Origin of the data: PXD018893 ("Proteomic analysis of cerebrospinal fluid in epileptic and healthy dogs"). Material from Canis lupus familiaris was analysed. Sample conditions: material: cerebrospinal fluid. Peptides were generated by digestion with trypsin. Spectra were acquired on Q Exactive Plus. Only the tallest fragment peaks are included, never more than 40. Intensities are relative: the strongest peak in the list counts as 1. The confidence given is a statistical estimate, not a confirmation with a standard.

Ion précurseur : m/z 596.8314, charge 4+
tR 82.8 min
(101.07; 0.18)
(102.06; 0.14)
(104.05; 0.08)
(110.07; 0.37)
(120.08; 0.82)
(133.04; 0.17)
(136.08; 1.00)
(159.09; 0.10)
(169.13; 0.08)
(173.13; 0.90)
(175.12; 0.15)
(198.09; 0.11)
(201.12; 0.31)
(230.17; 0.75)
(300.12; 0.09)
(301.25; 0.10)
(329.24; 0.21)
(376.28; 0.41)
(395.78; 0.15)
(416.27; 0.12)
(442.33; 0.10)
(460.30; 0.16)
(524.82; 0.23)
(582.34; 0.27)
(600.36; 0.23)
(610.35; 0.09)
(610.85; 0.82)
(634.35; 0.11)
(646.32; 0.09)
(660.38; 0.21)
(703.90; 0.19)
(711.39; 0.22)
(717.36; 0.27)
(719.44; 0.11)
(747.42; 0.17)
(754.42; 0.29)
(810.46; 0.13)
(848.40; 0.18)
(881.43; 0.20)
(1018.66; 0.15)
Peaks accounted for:
y(1)	376.28
y(3)²⁺	395.78
y(4)²⁺	460.30
y(5)²⁺	524.82
y(6)²⁺	582.34
y(7)²⁺	610.85
y(8)²⁺	660.38
y(9)²⁺	703.90
y(10)²⁺	754.42
b(2)	201.12
a(2)	173.13
imm. E	102.06
imm. F	120.08
whole tag	230.17
Candidate: TVFSETVITSVGDEEGK[+229.1629]K[+229.1629]
How sure: 99%
Not ruled out: none in contention
PTMs: a TMT 6/10/11-plex tag on K17 and a TMT 6/10/11-plex tag on K18
Theoretical neutral mass: 2383.2888 Da
Matched intensity: 54%
Cleavages seen: 10 of 17
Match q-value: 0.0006
Precursor neutral mass: 2383.296 Da
Order not fixed by the main ion series: T1-V2, F3-I8, G16-K17